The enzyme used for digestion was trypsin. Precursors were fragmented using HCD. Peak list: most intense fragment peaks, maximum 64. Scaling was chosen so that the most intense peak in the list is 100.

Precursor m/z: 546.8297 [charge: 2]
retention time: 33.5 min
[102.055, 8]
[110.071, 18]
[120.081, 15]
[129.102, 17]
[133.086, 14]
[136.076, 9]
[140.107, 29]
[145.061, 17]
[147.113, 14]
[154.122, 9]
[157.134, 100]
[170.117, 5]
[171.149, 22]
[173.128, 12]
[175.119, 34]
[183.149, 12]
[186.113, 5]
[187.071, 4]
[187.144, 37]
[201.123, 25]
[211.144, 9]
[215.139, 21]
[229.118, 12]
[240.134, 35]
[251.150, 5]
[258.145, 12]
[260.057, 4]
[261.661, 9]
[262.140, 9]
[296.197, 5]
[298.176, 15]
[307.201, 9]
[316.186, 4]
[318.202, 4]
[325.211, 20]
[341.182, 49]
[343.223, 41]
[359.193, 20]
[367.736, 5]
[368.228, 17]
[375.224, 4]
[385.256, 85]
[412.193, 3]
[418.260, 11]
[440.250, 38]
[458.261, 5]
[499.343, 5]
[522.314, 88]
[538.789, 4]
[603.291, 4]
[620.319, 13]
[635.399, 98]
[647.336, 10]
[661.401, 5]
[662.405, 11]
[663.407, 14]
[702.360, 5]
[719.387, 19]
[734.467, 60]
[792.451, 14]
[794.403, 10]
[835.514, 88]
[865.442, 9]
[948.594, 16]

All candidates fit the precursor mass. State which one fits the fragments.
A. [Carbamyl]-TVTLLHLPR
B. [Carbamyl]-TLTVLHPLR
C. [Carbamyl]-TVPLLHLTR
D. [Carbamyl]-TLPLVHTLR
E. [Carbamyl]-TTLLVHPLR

The answer is B.

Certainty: 90%
Ion assignments: y1 = 175.119 | y3 = 385.256 | y4 = 522.314 | y4++ = 261.661 | y5 = 635.399 | y5++ = 318.202 | y6 = 734.467 | y6++ = 367.736 | y7 = 835.514 | y7++ = 418.260 | y8 = 948.594 | b1 = 145.061 | b2 = 258.145 | b3 = 359.193 | b4 = 458.261 | y3-NH3 = 368.228 | b2-H2O = 240.134 | b3-H2O = 341.182 | b4-H2O = 440.250 | internal TV-CO = 173.128 | internal PL-CO = 183.149 | internal LT-CO = 187.144 | internal TV = 201.123 | internal PL = 211.144 | internal LT = 215.139 | internal LH = 251.150 | imm H = 110.071